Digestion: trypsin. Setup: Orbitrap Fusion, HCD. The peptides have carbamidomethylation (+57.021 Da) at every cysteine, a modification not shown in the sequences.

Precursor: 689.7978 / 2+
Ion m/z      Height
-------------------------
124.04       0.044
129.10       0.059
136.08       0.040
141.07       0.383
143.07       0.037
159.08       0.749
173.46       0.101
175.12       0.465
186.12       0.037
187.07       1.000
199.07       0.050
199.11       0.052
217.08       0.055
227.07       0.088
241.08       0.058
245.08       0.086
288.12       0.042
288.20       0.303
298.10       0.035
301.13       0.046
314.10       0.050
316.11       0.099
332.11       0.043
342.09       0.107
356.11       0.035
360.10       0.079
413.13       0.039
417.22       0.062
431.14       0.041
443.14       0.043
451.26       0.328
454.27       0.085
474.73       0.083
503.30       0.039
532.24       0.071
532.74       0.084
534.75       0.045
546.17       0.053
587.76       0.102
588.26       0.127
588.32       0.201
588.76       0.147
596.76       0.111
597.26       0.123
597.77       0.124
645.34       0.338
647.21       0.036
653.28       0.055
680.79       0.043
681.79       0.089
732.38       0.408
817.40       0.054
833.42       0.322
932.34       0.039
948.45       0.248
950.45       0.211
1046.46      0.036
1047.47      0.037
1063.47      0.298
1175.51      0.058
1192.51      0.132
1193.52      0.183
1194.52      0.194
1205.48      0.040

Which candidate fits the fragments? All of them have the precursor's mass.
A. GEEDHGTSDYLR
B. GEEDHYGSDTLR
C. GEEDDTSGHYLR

C, GEEDDTSGHYLR. How many b and y ions does each candidate match? 12 for A, 11 for B and 19 for C.

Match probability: 99%
Annotated peaks: 136.08 immonium Y; 159.08 a2+; 175.12 y1+; 187.07 b2+; 199.07 internal DT-H2O; 217.08 internal DT; 227.07 internal ED-H2O; 245.08 internal ED; 288.12 a3+; 288.20 y2+; 298.10 b3-H2O+; 301.13 internal HY; 314.10 internal DDT-H2O; 316.11 b3+; 332.11 internal DDT; 342.09 internal EDD-H2O; 360.10 internal EDD; 413.13 b4-H2O+; 417.22 y7++; 431.14 b4+; 451.26 y3+; 474.73 y8++; 532.24 y9++; 532.74 y9++ isotope; 546.17 b5+; 587.76 y10-H2O++; 588.26 y10-H2O++ isotope; 588.32 y4+; 588.76 y10-H2O++ 2nd isotope; 596.76 y10++; 597.26 y10++ isotope; 597.77 y10++ 2nd isotope; 645.34 y5+; 647.21 b6+; 680.79 parent-H2O++; 732.38 y6+; 833.42 y7+; 948.45 y8+; 1063.47 y9+; 1192.51 y10+; 1193.52 y10+ isotope; 1194.52 y10+ 2nd isotope